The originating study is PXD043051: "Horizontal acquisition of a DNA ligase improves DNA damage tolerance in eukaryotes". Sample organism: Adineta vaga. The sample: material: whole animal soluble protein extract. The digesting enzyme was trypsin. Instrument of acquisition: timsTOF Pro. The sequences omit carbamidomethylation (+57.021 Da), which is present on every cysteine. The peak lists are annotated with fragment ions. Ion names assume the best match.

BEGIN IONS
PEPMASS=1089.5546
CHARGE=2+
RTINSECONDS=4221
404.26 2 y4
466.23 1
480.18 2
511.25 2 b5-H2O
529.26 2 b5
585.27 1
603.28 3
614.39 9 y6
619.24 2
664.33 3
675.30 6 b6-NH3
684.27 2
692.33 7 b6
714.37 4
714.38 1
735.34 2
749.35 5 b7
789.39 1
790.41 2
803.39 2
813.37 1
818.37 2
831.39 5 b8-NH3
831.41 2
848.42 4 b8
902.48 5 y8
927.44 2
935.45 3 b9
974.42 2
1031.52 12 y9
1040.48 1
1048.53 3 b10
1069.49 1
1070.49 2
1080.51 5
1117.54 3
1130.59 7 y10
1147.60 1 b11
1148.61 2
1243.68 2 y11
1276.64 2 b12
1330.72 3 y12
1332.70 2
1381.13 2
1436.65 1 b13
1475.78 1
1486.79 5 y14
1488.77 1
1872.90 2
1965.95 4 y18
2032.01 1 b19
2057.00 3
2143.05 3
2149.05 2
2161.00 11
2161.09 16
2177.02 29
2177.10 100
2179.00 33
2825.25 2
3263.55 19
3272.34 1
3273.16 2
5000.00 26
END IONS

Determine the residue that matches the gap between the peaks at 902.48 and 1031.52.
The difference is 129.04, which corresponds to glutamate (E), residue mass 129.04.

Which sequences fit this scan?
VIDSNYGVSLVECQPITGVK (0.99)

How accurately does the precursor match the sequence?
The calculated value is m/z 1089.5592, and the resulting error is -4.2 ppm.

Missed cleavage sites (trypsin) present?
It has none.